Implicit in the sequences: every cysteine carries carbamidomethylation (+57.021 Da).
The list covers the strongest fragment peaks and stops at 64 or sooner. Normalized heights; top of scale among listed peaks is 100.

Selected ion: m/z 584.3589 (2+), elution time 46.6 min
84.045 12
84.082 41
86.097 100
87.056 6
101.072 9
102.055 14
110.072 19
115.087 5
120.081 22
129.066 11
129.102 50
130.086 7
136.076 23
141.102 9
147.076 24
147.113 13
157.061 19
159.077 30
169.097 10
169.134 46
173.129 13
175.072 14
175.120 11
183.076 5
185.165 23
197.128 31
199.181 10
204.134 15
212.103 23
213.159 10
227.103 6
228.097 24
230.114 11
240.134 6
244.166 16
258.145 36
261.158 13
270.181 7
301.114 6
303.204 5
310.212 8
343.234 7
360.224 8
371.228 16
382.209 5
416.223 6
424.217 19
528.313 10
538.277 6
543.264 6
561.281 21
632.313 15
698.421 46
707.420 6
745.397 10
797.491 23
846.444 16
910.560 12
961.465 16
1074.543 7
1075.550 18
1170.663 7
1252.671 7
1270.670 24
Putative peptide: TGVLVLGPAGVGK, 99%
Molecular formula: C53H94N14O15
Calculated mass: 1166.7023 Da
Mass error: +0.8 ppm
Intensity explained: 41%
Bonds covered: 9 of 12
Protein match: GPN-loop GTPase 3 (CAALFM_C406790WA, Q5A0W6)
Residues: 4-16
Precursor neutral mass: 1166.703 Da
Residues whose order the peaks leave open: T1-G2, L6-G7, P8-A9
Peak identities: Imm-L/I (86.10); y1-H2O (129.10); y8 (698.42); Imm-K-NH3 (84.08); b3 (258.15); b2 (159.08); y9 (797.49); b4 (371.23); y2 (204.13); y1 (147.11); y10 (910.56); y6 (528.31); y4 (360.22); a4 (343.23); y1-NH3 (130.09); internal GVL (270.18); b3-H2O (240.13); y3 (303.20); internal PAGVG (382.21)

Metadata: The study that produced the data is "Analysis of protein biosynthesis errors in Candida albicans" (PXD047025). This sample is of Candida albicans origin. Sample details: strain: T0; genotype: wild type; material: cells; medium: YPD; time: exponential phase (OD 1.0-1.5). Proteolysis was carried out with trypsin. MS/MS acquired on Q Exactive.